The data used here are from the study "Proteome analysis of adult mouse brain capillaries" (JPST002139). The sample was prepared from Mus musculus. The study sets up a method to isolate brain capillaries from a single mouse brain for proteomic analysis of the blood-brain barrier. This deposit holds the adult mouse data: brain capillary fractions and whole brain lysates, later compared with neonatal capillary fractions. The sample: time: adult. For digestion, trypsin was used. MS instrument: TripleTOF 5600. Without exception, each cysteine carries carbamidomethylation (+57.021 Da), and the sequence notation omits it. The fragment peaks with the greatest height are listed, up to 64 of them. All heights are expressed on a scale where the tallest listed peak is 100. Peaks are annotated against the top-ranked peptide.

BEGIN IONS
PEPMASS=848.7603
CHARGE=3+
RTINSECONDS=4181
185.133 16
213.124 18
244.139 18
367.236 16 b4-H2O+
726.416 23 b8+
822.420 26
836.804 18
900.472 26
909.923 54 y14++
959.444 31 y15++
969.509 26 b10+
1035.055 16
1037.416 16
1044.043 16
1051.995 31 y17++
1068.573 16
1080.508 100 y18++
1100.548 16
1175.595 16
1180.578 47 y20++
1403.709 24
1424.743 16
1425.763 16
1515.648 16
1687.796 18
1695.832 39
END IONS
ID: ALSLGGQVWGNFLSCFSPEYRR
P(correct): 90%
PTMs: only the fixed ones | Calculated monoisotopic mass: 2543.2380 Da | Precursor mass error: +8.3 ppm | Matched intensity: 49% | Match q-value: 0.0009 | Protein: Synaptic vesicle glycoprotein 2A (Sv2a, Q9JIS5) | Position in protein: 424-445